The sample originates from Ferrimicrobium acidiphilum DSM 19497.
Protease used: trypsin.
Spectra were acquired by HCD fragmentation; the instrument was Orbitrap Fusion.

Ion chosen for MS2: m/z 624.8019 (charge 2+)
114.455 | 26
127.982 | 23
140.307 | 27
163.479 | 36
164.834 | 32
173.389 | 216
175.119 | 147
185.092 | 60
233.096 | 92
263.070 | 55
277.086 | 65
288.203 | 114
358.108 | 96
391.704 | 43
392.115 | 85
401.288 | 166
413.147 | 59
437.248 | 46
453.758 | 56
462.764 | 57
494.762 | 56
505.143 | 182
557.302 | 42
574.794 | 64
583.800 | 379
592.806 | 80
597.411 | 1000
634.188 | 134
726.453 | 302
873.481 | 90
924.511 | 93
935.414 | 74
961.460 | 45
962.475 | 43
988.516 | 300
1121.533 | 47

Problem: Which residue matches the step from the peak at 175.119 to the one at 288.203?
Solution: Subtraction gives 113.084, which matches the residue mass of leucine or isoleucine (L/I) (113.084).

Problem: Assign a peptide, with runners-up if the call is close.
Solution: EMDM[Oxidation]EPVLIR
P(correct): 99%
Lower-ranked matches: n/a

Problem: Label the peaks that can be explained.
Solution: 175.119 y1 +R; 288.203 y2 +I; 401.288 y3 +L; 597.411 y5 +PV; 726.453 y6 +E; 873.481 y7 +M[Oxidation]; 437.248 y7++; 988.516 y8 +D; 494.762 y8++; 924.511 y8-CH4SO; 462.764 y8-CH4SO++; 358.108 b3-H2O; 505.143 b4-H2O; 634.188 b5-H2O; 233.096 a2; 592.806 precursor-CH4SO++; 263.070 internal DM[Oxidation]; 277.086 internal M[Oxidation]E; 392.115 internal DM[Oxidation]E

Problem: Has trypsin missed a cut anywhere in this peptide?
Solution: Zero missed sites.